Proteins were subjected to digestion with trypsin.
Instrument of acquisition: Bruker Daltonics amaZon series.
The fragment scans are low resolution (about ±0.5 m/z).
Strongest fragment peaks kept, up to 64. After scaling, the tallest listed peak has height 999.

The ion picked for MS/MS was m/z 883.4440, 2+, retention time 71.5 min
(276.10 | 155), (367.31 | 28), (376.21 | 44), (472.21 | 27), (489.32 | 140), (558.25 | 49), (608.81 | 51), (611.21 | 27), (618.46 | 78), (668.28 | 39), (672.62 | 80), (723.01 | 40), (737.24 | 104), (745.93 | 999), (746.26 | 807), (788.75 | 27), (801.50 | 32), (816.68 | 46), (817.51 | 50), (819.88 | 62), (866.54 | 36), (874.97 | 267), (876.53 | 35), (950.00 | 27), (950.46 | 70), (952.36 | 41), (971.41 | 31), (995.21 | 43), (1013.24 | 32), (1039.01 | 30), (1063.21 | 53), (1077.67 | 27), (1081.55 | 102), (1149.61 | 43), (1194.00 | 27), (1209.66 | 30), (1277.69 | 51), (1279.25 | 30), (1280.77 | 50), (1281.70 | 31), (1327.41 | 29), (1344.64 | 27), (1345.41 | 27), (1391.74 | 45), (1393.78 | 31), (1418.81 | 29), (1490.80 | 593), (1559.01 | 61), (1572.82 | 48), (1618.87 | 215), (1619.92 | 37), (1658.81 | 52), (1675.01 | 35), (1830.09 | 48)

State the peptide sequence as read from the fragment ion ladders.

The precursor at m/z 883.4440, charge 2+, has a neutral mass of 1764.873 Da.

Take water plus a proton (19.018) as the start and read the y series from the C-terminus:
y2 276.10: +257.08 = a gap, perhaps A + W, or C(+57.02) + P, or E + K/Q, or R + T
y4 489.32: +213.22 = a gap, perhaps G + R, or N + V
y5 618.46: +129.14 = E
y(n) 950.46: +332.00 = a stretch that the mass alone does not identify
y(n) 1081.55: +131.09 = M
y(n) 1209.66: +128.11 = K/Q
y(n) 1280.77: +71.11 = A
y(n) 1393.78: +113.01 = L/I
y(n) 1490.80: +97.02 = P
y(n) 1618.87: +128.07 = K/Q
Remaining mass between the last y ion and MH+: 147.01 = F

The b series is read from the N-terminus and starts from a proton (1.007):
b(n) 1077.67: +1076.66 = a stretch that the mass alone does not identify
b(n) 1277.69: +200.02 = a gap, perhaps A + E, or L/I + S, or T + V
b(n) 1391.74: +114.05 = N
The last b ion falls 356.13 short of MH+ minus water, which corresponds to a stretch that the mass alone does not identify

Between the cleavages of b 1077.67 and y 950.46, by the precursor mass: 261.24 = a gap, perhaps C(+57.02) + T, or F + N, or M(+15.99) + N
Between the cleavages of b 1077.67 and y 618.46, by the precursor mass: 70.76 = A
Between the cleavages of b 1391.74 and y 276.10, by the precursor mass: 99.05 = V

That gives F(K/Q)PLA(K/Q)M[261.24]AENV[257.08]; these steps do not settle the rest. Mass does not tell L from I, so L stands for either.

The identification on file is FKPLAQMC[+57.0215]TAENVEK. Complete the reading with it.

The gap of 261.24 is C[+57.0215]T, calculated 261.078.
The gap of 257.08 is EK, calculated 257.138.
Its calculated mass is 1764.854 Da, and the precursor gives 1764.873.

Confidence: almost certain, 99%
Fragment matches: 276.10 (y2), 489.32 (y4), 618.46 (y5), 745.93 (y13++ or b13++), 950.46 (y8), 1077.67 (b9), 1081.55 (y9), 1209.66 (y10), 1277.69 (b11), 1280.77 (y11), 1281.70 (y11 13C), 1391.74 (b12), 1393.78 (y12), 1490.80 (y13), 1618.87 (y14)